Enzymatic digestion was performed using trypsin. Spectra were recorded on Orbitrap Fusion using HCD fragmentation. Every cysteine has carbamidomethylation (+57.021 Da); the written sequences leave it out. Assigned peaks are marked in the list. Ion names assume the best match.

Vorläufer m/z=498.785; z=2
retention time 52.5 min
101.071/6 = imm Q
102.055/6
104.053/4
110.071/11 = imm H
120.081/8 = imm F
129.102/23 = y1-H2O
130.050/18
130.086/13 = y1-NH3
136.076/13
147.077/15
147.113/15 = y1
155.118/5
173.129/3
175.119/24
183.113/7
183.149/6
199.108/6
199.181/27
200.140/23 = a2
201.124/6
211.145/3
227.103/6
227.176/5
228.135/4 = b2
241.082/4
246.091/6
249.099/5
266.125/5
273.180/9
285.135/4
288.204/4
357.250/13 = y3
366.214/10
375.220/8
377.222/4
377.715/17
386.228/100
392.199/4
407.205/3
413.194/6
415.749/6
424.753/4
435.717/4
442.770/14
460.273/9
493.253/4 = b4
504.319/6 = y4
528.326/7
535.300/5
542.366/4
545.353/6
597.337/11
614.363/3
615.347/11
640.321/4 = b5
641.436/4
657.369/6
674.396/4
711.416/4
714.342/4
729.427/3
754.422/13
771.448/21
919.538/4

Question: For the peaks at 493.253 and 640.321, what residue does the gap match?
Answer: Measured gap 147.068 versus residue mass 147.068: a match to phenylalanine (F).

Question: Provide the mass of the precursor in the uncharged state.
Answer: It is 995.555 Da, since (m/z − 1.00728) × 2 gives that value.

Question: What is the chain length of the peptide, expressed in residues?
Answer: 8 residues in total.

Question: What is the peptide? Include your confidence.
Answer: NIQHFPIK (prob. 99%)

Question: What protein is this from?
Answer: cysteine-S-conjugate beta-lyase (malY, D5RBJ3), residues 214 to 221.

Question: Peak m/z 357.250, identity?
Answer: At m/z 357.250: y3, corresponding to the last 3 residues (PIK), charge 1+.

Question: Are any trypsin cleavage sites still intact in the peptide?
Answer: The peptide contains none.